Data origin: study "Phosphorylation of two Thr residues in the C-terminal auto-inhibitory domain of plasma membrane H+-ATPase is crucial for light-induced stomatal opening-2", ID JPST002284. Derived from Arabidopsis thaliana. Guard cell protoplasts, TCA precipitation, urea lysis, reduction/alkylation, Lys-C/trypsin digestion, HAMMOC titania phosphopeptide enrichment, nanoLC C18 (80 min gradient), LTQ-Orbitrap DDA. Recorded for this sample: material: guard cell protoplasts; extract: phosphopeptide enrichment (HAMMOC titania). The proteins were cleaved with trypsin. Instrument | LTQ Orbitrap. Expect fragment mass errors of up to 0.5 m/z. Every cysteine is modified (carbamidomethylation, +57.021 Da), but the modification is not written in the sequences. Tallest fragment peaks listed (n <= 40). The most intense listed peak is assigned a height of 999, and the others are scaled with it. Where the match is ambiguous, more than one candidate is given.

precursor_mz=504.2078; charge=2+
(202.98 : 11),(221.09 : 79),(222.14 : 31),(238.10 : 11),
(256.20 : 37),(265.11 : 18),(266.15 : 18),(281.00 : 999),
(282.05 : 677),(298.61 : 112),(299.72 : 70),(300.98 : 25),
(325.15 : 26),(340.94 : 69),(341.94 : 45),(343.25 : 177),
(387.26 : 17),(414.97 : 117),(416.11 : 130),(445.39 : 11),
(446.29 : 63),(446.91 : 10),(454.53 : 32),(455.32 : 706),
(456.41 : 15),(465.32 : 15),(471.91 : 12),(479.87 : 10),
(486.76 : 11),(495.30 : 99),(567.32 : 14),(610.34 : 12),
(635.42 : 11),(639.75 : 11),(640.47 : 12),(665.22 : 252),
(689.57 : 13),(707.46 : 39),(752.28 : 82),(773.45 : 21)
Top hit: SPASPGPLS(+79.97)D (prob. 0.90)
Mods: phosphorylation on S9; Calculated mass: 1006.4009 Da; Precursor error: +0.2 ppm; Share of listed intensity explained: 35%; Backbone bonds with an ion: 3 of 9; Measured neutral mass: 1006.401 Da; Residues the ladder does not order: S1-A3, P5-L8, S9-D10
Peak labels:
mz,ion
455.32,precursor-H3PO4++
665.22,y6
343.25,b4
495.30,precursor-H2O++
752.28,y7
707.46,b8
256.20,b3
325.15,b4-H2O
300.98,y2
567.32,y6-H3PO4